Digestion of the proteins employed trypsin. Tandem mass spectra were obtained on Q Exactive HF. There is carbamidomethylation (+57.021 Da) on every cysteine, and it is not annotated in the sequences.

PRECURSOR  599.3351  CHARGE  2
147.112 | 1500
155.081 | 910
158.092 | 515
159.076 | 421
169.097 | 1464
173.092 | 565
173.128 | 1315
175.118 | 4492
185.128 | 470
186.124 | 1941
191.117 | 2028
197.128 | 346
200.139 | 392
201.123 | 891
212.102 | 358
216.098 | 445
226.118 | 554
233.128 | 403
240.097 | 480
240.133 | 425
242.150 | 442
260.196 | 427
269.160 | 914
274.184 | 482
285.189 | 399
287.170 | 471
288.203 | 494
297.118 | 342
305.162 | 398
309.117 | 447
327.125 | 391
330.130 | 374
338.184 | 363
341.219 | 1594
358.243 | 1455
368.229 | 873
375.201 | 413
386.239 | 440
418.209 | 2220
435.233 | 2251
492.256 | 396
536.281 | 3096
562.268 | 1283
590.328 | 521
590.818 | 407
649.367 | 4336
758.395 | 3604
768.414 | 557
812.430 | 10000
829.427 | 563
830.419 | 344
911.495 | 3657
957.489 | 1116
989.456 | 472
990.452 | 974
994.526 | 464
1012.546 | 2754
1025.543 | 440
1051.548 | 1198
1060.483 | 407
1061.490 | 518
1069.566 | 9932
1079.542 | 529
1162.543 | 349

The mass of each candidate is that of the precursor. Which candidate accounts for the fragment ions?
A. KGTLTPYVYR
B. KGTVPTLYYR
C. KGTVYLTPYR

C. Ion types: b and y; matched: 7 for A, 10 for B and 12 for C.

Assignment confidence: 99%
Assignments: 158.09 y1-NH3; 159.08 int GT; 169.10 b2-NH3; 173.13 int TV-CO; 175.12 y1; 186.12 b2; 201.12 int TV; 269.16 b3-H2O; 287.17 b3; 338.18 y2; 358.24 a4; 368.23 b4-H2O; 386.24 b4; 418.21 y3-NH3; 435.23 y3; 536.28 y4; 590.33 prec-H2O++; 590.82 prec-NH3++; 649.37 y5; 812.43 y6; 911.50 y7; 994.53 y8-H2O; 1012.55 y8; 1051.55 y9-H2O; 1069.57 y9